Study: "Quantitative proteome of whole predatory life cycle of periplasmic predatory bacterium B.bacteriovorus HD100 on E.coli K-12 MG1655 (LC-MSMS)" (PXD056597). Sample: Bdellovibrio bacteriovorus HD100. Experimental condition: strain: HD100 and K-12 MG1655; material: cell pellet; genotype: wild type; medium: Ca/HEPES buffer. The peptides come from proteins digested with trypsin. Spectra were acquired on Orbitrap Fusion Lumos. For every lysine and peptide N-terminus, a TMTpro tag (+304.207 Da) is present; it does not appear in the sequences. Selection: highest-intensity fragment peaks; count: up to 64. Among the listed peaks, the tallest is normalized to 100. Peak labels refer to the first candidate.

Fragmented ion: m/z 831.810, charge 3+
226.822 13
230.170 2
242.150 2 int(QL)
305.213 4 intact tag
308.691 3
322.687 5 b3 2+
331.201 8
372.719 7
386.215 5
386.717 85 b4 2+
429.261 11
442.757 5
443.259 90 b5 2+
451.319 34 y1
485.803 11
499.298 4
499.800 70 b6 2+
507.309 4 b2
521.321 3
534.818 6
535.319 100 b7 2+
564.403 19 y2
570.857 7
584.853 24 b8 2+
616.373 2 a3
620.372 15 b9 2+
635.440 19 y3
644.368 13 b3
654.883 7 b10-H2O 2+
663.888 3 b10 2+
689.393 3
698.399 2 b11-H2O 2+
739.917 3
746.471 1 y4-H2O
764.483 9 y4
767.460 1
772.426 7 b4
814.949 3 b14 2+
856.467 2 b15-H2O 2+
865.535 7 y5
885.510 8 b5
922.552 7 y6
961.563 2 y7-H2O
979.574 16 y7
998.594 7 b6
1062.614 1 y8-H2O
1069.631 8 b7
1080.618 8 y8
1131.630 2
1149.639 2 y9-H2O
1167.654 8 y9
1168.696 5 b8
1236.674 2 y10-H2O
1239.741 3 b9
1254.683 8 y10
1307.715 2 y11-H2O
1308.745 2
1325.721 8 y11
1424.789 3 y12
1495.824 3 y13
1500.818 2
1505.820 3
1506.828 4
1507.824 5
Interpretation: TTHQLLAVASSTGGTEALK
Assignment confidence: 65%
Alternative assignments: TTHQLIAVASSTGGTEALK [35%]
Mass alone cannot separate the I and L versions.
Precursor neutral mass: 2492.408 Da